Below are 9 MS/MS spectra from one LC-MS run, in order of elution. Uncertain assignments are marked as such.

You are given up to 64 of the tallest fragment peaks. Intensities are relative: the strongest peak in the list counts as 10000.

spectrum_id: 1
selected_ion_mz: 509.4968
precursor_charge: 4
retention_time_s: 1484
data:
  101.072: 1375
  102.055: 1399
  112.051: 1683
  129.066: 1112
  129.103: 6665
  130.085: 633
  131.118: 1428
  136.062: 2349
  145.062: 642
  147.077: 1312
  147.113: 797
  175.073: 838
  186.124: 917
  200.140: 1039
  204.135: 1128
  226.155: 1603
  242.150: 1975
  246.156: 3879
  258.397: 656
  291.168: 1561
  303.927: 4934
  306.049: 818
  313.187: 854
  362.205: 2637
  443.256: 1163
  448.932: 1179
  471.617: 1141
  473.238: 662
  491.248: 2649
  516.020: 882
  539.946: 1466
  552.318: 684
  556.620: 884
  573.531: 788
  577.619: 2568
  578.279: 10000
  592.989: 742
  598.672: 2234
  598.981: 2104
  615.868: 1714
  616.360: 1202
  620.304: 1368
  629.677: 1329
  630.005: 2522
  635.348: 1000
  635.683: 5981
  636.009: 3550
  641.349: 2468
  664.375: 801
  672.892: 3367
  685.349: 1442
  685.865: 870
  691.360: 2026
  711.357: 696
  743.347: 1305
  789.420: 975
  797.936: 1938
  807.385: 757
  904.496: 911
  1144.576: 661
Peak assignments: nothing assigned
Possible sequences: unknown

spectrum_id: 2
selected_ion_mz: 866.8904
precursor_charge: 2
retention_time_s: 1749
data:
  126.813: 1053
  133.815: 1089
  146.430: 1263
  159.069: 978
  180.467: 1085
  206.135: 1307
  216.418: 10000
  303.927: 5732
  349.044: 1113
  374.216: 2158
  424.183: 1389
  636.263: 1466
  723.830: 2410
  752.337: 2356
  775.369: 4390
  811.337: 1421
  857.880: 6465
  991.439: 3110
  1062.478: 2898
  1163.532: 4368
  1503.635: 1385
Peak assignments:
374.22,y3 +QAR
775.37,y8
991.44,y10 +SE
1062.48,y11 +A
1163.53,y12 +T
723.83,y15(2+) +PGE
752.34,y16(2+) +G
424.18,b5-NH3
857.88,precursor-H2O(2+)
Possible sequences:
  QTGPGETASEGGTADQAR, highly likely, 90%
Bonds covered: 7 of 17
Order taken from the database: Q1-T2, P4-E6, S9-E10, G11-D15, Q16-R18

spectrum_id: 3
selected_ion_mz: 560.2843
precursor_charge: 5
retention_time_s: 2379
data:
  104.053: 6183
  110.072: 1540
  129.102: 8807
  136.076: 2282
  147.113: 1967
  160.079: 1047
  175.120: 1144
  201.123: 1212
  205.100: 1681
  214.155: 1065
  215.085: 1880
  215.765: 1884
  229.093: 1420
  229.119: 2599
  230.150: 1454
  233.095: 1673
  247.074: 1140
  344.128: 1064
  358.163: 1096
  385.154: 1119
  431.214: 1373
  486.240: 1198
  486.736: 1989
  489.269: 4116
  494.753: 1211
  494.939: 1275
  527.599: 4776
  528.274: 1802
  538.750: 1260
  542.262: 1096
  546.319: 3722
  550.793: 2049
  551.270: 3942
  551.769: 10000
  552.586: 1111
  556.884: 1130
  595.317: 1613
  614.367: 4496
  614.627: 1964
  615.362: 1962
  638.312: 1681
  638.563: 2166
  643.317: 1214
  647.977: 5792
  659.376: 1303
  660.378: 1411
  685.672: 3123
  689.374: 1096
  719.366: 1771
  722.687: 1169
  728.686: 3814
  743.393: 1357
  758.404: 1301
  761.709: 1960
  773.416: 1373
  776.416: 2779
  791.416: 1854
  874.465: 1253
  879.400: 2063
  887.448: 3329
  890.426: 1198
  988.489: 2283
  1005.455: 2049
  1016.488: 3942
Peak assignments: nothing assigned
Possible sequences: unassigned

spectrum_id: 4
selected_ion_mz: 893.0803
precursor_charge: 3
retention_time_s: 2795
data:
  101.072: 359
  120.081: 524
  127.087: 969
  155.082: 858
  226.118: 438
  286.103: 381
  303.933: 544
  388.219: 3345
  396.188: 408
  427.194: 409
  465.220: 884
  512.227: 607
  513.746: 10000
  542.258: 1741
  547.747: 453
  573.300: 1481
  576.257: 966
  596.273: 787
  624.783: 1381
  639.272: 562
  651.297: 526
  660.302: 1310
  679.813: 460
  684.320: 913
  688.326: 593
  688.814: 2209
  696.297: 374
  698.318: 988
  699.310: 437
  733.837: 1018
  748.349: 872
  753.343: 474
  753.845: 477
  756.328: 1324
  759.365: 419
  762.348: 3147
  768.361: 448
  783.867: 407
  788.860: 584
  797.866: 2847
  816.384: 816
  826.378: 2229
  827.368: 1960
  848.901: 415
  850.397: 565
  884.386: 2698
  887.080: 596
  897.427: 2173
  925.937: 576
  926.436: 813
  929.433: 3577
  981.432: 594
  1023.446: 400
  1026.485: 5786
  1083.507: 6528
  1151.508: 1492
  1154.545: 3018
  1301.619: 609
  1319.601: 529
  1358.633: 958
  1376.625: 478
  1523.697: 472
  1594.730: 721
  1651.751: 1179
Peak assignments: nothing assigned
Possible sequences: no reliable match

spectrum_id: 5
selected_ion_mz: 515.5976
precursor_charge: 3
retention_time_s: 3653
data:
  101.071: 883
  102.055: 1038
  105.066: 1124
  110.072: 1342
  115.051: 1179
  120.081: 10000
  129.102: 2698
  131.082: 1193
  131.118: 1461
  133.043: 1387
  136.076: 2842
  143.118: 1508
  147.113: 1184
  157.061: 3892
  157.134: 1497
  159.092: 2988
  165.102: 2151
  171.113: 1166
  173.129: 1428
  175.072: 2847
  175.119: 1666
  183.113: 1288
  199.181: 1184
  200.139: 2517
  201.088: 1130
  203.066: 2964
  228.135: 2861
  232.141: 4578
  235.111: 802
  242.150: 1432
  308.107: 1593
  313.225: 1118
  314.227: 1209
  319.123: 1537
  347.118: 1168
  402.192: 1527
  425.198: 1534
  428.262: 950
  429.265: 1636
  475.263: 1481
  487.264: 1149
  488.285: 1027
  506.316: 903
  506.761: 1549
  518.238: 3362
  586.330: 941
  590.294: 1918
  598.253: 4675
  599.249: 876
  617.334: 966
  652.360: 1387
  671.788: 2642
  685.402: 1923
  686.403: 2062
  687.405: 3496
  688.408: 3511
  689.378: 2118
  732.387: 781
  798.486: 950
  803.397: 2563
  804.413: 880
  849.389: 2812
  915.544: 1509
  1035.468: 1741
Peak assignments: nothing assigned
Possible sequences: no peptide assigned

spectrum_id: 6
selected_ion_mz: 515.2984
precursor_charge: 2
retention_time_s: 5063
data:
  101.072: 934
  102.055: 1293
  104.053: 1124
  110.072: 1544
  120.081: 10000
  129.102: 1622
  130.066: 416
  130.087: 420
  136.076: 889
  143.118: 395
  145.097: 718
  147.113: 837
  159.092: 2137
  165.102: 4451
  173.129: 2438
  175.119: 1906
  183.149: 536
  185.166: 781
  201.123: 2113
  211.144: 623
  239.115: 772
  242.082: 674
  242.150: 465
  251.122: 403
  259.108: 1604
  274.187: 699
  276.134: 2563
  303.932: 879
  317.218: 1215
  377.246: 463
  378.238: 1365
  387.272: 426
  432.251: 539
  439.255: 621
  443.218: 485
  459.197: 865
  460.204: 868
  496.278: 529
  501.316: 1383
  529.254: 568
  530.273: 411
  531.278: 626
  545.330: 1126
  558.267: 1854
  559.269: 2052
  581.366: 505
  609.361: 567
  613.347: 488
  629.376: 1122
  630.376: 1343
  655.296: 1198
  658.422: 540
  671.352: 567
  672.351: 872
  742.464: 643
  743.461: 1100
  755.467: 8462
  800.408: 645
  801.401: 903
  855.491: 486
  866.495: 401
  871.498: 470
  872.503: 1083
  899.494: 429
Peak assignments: nothing assigned
Possible sequences: no reliable match
A peptide near this m/z would explain some peaks: HTGYVIELQNIVR, 3+, precursor 514.62. Ions: y1 175.12, b2 239.12, y2 274.19, y3 387.27, b4 459.20, y4 501.32, b5 558.27, y5 629.38, b6 671.35, y7 871.50

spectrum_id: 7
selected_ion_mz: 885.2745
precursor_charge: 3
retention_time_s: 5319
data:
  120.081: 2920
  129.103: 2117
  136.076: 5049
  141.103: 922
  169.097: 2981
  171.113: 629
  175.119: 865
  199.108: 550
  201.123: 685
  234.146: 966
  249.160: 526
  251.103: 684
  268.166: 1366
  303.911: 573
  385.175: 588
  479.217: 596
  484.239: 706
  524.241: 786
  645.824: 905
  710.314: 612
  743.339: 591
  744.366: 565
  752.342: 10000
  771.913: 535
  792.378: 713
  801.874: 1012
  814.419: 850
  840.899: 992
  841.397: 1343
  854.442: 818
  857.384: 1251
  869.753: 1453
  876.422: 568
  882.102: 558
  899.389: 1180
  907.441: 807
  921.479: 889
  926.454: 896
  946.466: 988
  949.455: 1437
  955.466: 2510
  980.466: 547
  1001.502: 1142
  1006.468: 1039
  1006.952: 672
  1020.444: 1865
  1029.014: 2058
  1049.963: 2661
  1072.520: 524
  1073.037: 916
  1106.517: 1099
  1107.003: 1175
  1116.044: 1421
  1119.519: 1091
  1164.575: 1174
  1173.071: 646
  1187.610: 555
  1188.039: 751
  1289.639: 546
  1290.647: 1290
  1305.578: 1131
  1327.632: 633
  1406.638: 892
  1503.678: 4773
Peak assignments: nothing assigned
Possible sequences: not identified
A peptide near this m/z would explain some peaks: APVPTGEVYFADSFDR, 2+, precursor 885.92. Ions: b2 169.10, y1 175.12, b3 268.17, y6 710.31, y7 857.38, y8 1020.44, y11 1305.58, y13 1503.68

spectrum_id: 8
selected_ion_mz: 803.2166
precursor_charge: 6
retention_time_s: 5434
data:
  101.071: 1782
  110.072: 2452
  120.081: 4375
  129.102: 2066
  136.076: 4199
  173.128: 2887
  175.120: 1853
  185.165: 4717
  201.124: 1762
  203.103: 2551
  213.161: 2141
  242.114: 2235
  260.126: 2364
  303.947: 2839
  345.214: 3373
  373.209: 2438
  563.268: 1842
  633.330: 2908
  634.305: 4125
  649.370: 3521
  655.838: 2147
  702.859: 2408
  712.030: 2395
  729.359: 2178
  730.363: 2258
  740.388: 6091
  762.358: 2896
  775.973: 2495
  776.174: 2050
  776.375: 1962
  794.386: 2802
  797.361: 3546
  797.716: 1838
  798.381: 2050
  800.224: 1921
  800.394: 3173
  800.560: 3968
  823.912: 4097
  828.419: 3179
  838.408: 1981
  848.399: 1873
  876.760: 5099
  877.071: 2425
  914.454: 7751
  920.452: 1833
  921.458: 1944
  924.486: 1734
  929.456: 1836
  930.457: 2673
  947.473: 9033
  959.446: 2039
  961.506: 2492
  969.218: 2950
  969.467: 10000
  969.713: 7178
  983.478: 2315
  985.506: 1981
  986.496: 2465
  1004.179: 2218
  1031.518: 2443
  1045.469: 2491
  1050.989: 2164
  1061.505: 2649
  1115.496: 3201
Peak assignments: nothing assigned
Possible sequences: unidentified

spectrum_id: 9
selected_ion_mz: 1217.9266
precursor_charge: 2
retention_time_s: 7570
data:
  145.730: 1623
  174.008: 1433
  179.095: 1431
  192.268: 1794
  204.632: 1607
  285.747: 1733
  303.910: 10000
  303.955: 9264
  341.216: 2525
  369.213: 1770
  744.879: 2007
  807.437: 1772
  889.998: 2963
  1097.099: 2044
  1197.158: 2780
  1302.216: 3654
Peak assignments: nothing assigned
Possible sequences: unidentified

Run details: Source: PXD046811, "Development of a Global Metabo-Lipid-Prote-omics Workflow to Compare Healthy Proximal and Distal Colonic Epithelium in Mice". The analysed material came from Mus musculus. Conditions of this sample: genotype: wild type; health: healthy. Digestion of the proteins employed trypsin. These are HCD spectra acquired on Q Exactive HF-X.